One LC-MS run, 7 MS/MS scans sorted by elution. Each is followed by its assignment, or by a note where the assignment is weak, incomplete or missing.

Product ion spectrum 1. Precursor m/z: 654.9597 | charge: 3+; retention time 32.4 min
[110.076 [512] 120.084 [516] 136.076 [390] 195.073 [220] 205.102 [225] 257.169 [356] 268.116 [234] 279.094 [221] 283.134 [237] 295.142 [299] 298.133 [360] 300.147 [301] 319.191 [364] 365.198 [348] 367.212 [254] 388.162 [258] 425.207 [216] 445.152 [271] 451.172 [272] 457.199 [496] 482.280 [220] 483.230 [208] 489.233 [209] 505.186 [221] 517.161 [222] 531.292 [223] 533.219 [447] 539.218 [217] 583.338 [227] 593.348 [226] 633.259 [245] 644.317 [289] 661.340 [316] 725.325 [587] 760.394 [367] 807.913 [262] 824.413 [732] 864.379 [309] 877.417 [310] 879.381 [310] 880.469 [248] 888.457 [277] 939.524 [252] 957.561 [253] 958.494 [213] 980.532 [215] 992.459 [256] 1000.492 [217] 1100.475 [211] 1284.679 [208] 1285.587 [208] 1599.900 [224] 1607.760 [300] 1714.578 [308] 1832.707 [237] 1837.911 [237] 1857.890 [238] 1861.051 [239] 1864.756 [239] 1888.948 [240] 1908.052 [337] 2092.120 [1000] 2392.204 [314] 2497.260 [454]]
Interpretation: GDGQVNYEEFVQM(ox)MTAK [tentative] or GDGQVNYEEFVQMM(ox)TAK [tentative]
Positional isomers that this scan does not fully resolve.
Protein match: Calmodulin-1 (CALM1, P0DP23) | Species: Homo sapiens
Marked peaks (top candidate): 136.076 -> immonium Y, 319.191 -> y3, 457.199 -> b5, 725.325 -> y6, 760.394 -> y7-CH4SO, 824.413 -> y7, 1100.475 -> y9

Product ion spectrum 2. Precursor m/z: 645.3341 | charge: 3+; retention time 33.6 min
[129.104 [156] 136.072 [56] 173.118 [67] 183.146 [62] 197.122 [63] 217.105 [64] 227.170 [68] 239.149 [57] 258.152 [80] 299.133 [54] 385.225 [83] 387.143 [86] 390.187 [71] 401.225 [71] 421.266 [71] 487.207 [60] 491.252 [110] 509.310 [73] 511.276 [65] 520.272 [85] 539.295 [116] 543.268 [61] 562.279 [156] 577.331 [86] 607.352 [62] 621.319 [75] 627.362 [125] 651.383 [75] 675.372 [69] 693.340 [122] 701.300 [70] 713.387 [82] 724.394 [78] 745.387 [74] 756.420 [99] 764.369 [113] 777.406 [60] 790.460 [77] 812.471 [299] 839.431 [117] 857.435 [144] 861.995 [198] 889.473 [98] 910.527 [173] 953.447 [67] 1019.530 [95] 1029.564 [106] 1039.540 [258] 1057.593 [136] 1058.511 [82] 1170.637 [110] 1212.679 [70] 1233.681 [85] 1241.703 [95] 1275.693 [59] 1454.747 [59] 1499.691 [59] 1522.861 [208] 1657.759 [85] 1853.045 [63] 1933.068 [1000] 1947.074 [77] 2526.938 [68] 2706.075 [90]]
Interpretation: DRLIEETISIAMATKEN [firm]
Precursor error: -1.1 ppm | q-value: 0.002 | Protein match: Golgi SNAP receptor complex member 1 (GOSR1, O95249) | Species: Homo sapiens
Marked peaks: 385.225 -> b3, 390.187 -> y3, 491.252 -> y4, 520.272 -> b9-H2O^2, 539.295 -> y10^2, 562.279 -> y5, 577.331 -> b10-NH3^2, 621.319 -> b11^2, 627.362 -> b5, 693.340 -> y6, 713.387 -> b13-H2O^2, 756.420 -> b6, 764.369 -> y7, 839.431 -> b7-H2O, 857.435 -> b7, 1029.564 -> a9, 1039.540 -> b9-H2O, 1057.593 -> b9, 1170.637 -> b10, 1241.703 -> b11

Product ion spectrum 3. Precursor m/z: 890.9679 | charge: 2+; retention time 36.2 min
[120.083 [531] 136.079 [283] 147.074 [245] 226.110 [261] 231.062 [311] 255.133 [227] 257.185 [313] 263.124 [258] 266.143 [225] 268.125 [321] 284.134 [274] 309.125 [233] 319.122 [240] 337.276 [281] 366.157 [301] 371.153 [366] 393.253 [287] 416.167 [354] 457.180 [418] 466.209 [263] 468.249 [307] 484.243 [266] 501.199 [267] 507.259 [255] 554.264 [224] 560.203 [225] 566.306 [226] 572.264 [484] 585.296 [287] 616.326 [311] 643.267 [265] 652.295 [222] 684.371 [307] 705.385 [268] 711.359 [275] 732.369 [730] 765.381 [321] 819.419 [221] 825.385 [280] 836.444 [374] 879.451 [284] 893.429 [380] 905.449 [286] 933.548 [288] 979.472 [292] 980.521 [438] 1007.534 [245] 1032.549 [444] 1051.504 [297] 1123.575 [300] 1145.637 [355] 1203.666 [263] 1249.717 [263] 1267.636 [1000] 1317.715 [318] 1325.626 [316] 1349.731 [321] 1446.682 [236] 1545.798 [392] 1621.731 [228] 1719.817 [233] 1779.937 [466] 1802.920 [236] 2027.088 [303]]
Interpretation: GLFPVSEAQVHLALGDQ [good]
Precursor error: +3.2 ppm | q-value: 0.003 | Protein match: Intercellular adhesion molecule 1 (ICAM1, P05362) | Species: Homo sapiens
Marked peaks: 120.083 -> immonium F, 147.074 -> y1, 319.122 -> y3, 616.326 -> y6, 732.369 -> y14^2, 980.521 -> y9, 1267.636 -> y12, 1349.731 -> b13, 1446.682 -> y14-NH3

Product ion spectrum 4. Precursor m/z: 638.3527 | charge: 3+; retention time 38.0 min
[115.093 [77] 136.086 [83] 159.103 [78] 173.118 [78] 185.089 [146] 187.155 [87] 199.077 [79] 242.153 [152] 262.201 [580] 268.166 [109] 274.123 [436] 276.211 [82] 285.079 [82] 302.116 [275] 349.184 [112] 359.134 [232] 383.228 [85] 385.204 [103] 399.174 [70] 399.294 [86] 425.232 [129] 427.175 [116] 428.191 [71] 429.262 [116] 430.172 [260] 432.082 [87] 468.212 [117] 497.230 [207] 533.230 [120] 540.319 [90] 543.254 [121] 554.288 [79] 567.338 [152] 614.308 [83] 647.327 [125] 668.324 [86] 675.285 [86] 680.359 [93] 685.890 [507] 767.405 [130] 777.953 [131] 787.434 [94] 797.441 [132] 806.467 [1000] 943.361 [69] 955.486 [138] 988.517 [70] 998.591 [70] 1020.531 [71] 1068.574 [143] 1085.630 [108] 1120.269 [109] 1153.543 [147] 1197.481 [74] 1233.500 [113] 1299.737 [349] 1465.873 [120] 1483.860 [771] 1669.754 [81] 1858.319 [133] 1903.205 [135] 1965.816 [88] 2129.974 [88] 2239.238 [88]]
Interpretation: DWGALATISTLEAVRGRP [good]
Precursor error: +10.2 ppm | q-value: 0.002 | Protein match: Protein CREG1 (CREG1, O75629) | Species: Homo sapiens
Marked peaks: 242.153 -> internal-GAL, 274.123 -> a2, 302.116 -> b2, 359.134 -> b3, 430.172 -> b4, 543.254 -> b5, 567.338 -> y5-NH3, 614.308 -> b6, 685.890 -> y13^2, 767.405 -> y7-NH3, 777.953 -> y15^2, 797.441 -> y16-H2O^2, 806.467 -> y16^2, 998.591 -> y9, 1068.574 -> y10-NH3, 1085.630 -> y10, 1299.737 -> y12, 1465.873 -> y14-H2O, 1483.860 -> y14

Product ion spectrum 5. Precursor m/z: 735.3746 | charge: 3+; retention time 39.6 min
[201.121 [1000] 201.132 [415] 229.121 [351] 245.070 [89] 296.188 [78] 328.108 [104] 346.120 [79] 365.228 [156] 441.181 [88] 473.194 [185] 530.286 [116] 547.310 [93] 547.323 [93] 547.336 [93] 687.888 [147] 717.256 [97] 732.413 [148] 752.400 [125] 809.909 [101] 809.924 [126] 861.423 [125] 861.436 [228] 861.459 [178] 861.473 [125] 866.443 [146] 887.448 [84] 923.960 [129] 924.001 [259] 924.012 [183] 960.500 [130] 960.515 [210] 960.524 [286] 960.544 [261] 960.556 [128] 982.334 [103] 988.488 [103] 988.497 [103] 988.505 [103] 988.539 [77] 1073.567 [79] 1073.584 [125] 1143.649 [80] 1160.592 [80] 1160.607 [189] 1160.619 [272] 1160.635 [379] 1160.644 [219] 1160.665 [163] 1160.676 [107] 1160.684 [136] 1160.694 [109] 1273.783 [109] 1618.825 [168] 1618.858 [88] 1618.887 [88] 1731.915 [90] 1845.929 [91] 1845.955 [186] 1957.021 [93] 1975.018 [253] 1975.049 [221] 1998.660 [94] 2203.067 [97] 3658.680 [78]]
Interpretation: DLEDLDETISIVEANPRKF [firm]
Precursor error: +0.5 ppm | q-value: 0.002 | Protein match: Syntaxin-6 (STX6, O43752) | Species: Homo sapiens
Marked peaks: 201.121 -> a2, 229.121 -> b2, 328.108 -> internal-DET-H2O, 346.120 -> internal-DET, 473.194 -> b4, 547.336 -> y4, 687.888 -> y12^2, 732.413 -> y6, 752.400 -> y13^2, 809.924 -> y14^2, 861.459 -> y7, 866.443 -> y15^2, 924.001 -> y16^2, 960.524 -> y8, 988.505 -> y17^2, 1073.584 -> y9, 1143.649 -> y10-NH3, 1160.644 -> y10, 1618.858 -> y14, 1731.915 -> y15

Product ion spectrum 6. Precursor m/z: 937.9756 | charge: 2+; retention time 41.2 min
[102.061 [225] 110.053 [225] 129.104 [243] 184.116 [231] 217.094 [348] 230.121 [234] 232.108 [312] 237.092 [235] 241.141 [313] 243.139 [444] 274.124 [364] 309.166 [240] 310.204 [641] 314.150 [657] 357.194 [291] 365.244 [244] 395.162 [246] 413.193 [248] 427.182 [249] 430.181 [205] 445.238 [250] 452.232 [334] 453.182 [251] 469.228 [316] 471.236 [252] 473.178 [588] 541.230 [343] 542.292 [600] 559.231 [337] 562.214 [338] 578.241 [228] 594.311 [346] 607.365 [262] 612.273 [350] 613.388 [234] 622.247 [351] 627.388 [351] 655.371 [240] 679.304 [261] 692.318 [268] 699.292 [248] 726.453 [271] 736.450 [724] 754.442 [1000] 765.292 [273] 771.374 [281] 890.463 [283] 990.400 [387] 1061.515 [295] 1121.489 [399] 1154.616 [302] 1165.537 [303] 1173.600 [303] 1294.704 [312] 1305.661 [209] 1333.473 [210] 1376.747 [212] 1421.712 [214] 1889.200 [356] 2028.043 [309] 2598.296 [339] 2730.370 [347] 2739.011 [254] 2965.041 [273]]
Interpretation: LPSFPLVPESSSAASSGEL [good]
Precursor error: +3.1 ppm | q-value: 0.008 | Protein match: Golgi reassembly-stacking protein 2 (GORASP2, Q9H8Y8) | Species: Homo sapiens
Marked peaks: 243.139 -> y2-H2O, 310.204 -> internal-PLV, 413.193 -> internal-VPES, 445.238 -> b4, 542.292 -> b5, 559.231 -> internal-PESSSA, 627.388 -> a6, 655.371 -> b6, 726.453 -> a7, 736.450 -> b7-H2O, 754.442 -> b7, 1121.489 -> y12, 1154.616 -> b11

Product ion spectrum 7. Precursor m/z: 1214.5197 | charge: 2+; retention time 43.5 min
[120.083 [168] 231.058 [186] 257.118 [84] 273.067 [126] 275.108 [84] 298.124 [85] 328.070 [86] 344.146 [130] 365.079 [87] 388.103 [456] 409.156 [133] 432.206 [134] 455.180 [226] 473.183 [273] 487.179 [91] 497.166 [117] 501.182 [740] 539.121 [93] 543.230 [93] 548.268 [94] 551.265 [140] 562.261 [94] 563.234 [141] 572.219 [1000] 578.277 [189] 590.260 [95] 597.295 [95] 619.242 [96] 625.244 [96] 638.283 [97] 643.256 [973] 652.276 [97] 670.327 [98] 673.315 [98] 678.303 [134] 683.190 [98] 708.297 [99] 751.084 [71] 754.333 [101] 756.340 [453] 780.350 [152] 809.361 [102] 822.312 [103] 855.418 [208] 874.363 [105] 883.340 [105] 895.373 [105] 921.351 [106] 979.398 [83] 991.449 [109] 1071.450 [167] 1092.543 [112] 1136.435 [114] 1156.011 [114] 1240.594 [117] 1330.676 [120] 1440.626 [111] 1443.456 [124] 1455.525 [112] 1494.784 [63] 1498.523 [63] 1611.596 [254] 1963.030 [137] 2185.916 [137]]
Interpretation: (ac)-DDDTAVLVIDNGSGMCKAGFAGDD [good]
Precursor error: +1.7 ppm | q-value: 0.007
Marked peaks: 120.083 -> immonium F, 231.058 -> y2-H2O, 273.067 -> b2, 388.103 -> b3, 652.276 -> y7, 754.333 -> b7-H2O, 780.350 -> y8, 883.340 -> y9, 1071.450 -> y11

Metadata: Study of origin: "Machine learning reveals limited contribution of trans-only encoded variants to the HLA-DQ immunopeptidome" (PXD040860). In terms of species, the sample is from Homo sapiens. Sample conditions: run type: fraction series; strain: IHW09052; material: HLA-homozygous B lymphoblastoid cells; medium: RPMI with 15% fetal bovine serum and sodium pyruvate; extract: HLA-DQ-bound peptides (SPVL3 antibody affinity eluate); fraction: RP-HPLC fraction 25. Protease treatment was omitted before the peptides were measured. Spectra from TripleTOF 5600.